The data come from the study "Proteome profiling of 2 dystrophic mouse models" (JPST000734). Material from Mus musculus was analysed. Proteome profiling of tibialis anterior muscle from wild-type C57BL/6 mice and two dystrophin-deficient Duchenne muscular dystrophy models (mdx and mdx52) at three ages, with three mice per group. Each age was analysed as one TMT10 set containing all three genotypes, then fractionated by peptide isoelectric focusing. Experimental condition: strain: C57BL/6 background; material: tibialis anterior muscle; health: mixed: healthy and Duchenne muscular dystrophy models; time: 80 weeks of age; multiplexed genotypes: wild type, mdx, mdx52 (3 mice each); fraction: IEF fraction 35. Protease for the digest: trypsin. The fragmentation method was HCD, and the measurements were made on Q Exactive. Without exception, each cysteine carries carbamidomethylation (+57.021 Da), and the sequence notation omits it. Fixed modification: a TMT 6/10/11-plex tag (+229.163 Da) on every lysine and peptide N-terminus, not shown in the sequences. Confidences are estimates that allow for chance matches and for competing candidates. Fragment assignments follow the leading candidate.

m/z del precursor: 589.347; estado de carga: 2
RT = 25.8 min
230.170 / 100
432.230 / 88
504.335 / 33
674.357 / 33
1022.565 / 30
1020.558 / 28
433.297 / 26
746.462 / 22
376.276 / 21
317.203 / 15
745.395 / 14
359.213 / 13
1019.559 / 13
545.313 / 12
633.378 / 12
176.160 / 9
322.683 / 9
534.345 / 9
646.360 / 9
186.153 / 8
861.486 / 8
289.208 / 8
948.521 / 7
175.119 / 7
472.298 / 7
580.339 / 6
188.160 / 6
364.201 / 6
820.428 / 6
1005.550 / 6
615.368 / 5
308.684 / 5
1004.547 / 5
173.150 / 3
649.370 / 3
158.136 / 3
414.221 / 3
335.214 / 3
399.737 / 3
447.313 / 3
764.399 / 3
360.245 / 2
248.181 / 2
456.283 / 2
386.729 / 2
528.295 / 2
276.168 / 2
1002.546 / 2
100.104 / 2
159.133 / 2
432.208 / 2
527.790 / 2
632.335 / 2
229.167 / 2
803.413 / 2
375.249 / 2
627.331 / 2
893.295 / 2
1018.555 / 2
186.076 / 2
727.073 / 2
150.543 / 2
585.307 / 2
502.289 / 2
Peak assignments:
376.276  y1
433.297  y2
504.335  y3
633.378  y4
746.462  y5
861.486  y6
317.203  b1
432.230  b2
545.313  b3
674.357  b4
745.395  b5
615.368  y4-H2O
414.221  b2-H2O
289.208  a1
646.360  a4
580.339  precursor-H2O(2+)
230.170  tag ion
Candidate sequences: {"SDLEAGK": "99%"}
Mods: only the fixed ones
Calculated monoisotopic mass: 1176.6756 Da
Bond coverage: 6 of 6
Neutral mass: 1176.679 Da
Stretches of unproven order: none